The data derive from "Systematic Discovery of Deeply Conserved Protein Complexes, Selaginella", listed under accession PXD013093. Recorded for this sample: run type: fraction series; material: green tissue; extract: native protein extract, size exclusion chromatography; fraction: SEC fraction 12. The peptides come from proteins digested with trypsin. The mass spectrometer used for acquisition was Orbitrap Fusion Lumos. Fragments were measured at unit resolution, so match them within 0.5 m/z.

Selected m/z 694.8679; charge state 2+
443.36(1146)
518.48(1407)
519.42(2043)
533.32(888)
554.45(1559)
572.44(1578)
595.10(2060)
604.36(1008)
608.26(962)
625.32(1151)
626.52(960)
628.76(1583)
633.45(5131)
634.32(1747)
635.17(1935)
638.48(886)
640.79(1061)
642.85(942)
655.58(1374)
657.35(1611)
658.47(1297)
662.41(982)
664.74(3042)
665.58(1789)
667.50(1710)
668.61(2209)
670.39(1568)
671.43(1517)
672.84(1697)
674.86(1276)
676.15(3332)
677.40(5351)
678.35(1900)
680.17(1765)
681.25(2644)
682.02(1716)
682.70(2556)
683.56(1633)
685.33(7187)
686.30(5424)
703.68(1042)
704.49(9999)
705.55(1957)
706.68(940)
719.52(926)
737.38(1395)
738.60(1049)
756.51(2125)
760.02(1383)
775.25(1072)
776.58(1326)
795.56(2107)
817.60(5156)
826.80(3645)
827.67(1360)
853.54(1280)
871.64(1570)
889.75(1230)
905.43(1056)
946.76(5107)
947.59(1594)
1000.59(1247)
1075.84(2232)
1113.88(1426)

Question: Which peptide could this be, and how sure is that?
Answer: LSLEEIADEITR
Probability: 0.99

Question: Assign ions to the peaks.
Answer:
443.36	b4
518.48	y4
554.45	b5-18
572.44	b5
595.10	y10^2+
633.45	y5
634.32	y5 iso1
638.48	y11^2+
667.50	b6-18
704.49	y6
705.55	y6 iso1
756.51	b7
817.60	y7
853.54	b8-18
871.64	b8
946.76	y8
947.59	y8 iso1
1000.59	b9